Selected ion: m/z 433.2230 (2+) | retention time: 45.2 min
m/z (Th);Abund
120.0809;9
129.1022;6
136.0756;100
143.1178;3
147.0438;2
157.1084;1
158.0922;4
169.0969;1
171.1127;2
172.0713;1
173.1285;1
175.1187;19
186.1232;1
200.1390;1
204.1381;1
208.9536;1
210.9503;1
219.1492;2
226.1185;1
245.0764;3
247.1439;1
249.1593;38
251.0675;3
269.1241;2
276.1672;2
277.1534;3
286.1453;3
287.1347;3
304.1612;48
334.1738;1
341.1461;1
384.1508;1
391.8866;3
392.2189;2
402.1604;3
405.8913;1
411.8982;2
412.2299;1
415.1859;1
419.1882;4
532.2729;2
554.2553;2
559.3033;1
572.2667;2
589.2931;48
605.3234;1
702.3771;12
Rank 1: YLGLDER
Confidence in the match: very strong, 99%
Competing matches: n/a
Modifications: none
Molecular formula: C38H60N10O13
Monoisotopic mass: 864.4341 Da
Share of listed intensity explained: 84%
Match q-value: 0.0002
Source protein: Geranylgeranyl transferase type-2 subunit alpha (PTSG_04923, F2U906)
Protein's organism: Salpingoeca rosetta
Neutral mass: 864.431 Da
Order not fixed by the main ion series: none
Fragment annotation: 136.08 Imm-Y | 304.16 y2+ | 589.29 y5+ | 249.16 a2+ | 175.12 y1+ | 702.38 y6+ | 419.19 y3+ | 158.09 y1-NH3+ | 277.15 b2+ | 245.08 DE internal | 287.13 y2-NH3+ | 143.12 LG-CO internal | 402.16 y3-NH3+ | 171.11 LG internal | 572.27 y5-NH3+ | 532.27 y4+ | 157.11 y1-H2O+ | 334.17 b3+

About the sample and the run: Digestion: trypsin.